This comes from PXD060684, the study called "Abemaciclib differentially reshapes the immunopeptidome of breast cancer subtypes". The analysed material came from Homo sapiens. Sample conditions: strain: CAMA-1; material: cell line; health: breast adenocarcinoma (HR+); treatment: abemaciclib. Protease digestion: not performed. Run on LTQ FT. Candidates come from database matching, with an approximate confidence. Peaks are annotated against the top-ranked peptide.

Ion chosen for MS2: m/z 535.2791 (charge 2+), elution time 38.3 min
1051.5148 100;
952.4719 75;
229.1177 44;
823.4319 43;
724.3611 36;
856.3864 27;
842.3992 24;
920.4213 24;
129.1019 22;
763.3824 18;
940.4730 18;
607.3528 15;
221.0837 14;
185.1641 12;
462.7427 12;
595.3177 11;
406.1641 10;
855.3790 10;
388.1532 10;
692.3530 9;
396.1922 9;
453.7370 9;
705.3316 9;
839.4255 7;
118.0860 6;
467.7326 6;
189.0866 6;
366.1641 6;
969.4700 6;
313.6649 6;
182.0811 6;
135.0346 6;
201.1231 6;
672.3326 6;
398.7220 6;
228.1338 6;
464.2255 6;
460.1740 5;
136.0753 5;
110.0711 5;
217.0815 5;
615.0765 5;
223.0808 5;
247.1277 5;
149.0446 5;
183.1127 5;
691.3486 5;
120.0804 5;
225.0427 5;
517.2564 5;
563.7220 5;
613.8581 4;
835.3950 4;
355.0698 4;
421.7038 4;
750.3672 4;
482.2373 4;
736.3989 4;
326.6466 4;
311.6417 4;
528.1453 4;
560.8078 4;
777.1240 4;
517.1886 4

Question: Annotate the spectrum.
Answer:
mz,ion
110.0711,imm(H)
118.0860,y1
189.0866,a2
217.0815,b2
229.1177,y2-H2O
247.1277,y2
464.2255,b4-H2O
467.7326,b8-H2O 2+
482.2373,b4
595.3177,b5
724.3611,b6
823.4319,b7
952.4719,b8

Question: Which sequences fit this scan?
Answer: SEKHIEVEV, probability 99%

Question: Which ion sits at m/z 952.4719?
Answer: At m/z 952.4719: b8, corresponding to the first 8 residues (SEKHIEVE), charge 1+.

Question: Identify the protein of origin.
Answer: Nucleolar protein 11 (NOL11, Q9H8H0), residues 409 to 417.